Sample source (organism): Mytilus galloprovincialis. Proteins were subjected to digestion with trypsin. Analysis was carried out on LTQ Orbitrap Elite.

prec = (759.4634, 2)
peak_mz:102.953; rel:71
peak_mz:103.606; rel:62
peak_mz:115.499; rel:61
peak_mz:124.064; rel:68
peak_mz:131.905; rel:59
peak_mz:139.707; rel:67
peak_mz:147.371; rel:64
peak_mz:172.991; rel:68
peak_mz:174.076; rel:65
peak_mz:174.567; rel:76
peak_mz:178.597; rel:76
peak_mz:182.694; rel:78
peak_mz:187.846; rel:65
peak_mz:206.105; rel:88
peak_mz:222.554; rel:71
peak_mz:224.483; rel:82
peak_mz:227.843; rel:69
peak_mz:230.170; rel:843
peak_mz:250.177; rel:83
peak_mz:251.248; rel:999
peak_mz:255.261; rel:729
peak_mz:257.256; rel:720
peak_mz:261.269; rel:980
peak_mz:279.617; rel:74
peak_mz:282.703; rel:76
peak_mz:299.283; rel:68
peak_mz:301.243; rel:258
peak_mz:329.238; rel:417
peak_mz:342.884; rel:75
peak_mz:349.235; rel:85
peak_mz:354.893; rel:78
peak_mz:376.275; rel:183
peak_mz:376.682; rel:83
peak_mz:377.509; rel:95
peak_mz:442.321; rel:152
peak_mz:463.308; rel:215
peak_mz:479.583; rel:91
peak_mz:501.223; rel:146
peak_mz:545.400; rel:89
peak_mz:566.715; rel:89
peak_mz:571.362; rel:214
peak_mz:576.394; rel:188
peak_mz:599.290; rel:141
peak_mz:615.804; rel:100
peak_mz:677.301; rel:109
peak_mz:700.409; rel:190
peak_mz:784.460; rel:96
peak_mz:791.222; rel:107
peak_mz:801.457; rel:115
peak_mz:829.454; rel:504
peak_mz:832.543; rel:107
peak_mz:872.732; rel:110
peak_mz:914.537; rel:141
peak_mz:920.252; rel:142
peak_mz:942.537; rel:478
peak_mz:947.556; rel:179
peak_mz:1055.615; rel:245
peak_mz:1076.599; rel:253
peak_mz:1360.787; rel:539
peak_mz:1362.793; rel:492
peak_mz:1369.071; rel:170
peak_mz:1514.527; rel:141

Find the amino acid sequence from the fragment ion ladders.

From precursor m/z 759.4634 and charge 2+, the neutral mass comes to 1516.912 Da.

y ions, from the C-terminus, starting at water plus a proton (19.018):
y1 376.275: +357.257 = K(+229.16)
y2 463.308: +87.033 = S
y3 576.394: +113.086 = L/I
y 947.556: +371.162 = unidentified residues
y 1076.599: +129.043 = E
Taking the last y ion from MH+ leaves 441.32 = a gap consistent with L/I + V, after taking off the terminal +229.16

b ions, from the N-terminus, starting at a proton (1.007):
b1 329.238: +328.231 = V with the terminal +229.16
b2 442.321: +113.083 = L/I
b3 571.362: +129.041 = E
b4 700.409: +129.047 = E
b5 829.454: +129.045 = E
b6 942.537: +113.083 = L/I
b7 1055.615: +113.078 = L/I
MH+ - H2O - last b ion: 444.29 = a gap consistent with K(+229.16) + S

The assignment is (+229.16)-VLEEELISK(+229.16), and calculation gives its mass as 1516.912 Da. These steps cannot tell L from I.

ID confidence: 99%
Assigned peaks: {"376.275": "y1", "463.308": "y2", "576.394": "y3", "947.556": "y6", "1076.599": "y7", "329.238": "b1", "442.321": "b2", "571.362": "b3", "700.409": "b4", "829.454": "b5", "942.537": "b6", "1055.615": "b7", "301.243": "a1", "801.457": "a5", "914.537": "a6", "230.170": "whole tag"}